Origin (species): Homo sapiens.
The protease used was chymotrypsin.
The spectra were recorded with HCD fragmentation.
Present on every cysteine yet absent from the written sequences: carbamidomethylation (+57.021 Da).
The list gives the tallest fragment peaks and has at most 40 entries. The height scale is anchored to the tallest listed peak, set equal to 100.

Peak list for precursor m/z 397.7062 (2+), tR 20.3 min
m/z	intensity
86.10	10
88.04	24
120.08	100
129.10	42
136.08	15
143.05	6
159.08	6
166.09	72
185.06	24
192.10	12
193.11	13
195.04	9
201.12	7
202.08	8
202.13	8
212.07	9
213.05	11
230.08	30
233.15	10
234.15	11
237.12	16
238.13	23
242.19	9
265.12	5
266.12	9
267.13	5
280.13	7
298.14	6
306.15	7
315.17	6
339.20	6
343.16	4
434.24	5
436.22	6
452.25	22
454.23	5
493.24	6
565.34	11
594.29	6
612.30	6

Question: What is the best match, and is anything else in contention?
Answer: DNLKGTF
Estimated confidence: highly likely

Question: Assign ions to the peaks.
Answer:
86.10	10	Imm-L/I
88.04	24	a1
120.08	100	Imm-F
129.10	42	unknown
136.08	15	unknown
143.05	6	unknown
159.08	6	int. GT
166.09	72	y1
185.06	24	unknown
192.10	12	unknown
193.11	13	unknown
195.04	9	unknown
201.12	7	unknown
202.08	8	a2
202.13	8	unknown
212.07	9	b2-H2O
213.05	11	b2-NH3
230.08	30	b2
233.15	10	unknown
234.15	11	unknown
237.12	16	unknown
238.13	23	unknown
242.19	9	int. LK
265.12	5	unknown
266.12	9	unknown
267.13	5	y2
280.13	7	unknown
298.14	6	unknown
306.15	7	y3-H2O
315.17	6	b6^2+
339.20	6	unknown
343.16	4	b3
434.24	5	y4-H2O
436.22	6	unknown
452.25	22	y4
454.23	5	b4-NH3
493.24	6	unknown
565.34	11	y5
594.29	6	unknown
612.30	6	b6-NH3

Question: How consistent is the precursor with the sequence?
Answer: Theoretical m/z = 397.7058, thus error = +1.0 ppm.

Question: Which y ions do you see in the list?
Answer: y1, y2, y4 and y5.

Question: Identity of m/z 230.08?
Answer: The ion b2 gives the peak at m/z 230.08; it corresponds to the first 2 residues (DN), charge 1+.

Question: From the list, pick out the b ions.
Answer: b2, b3 and b6.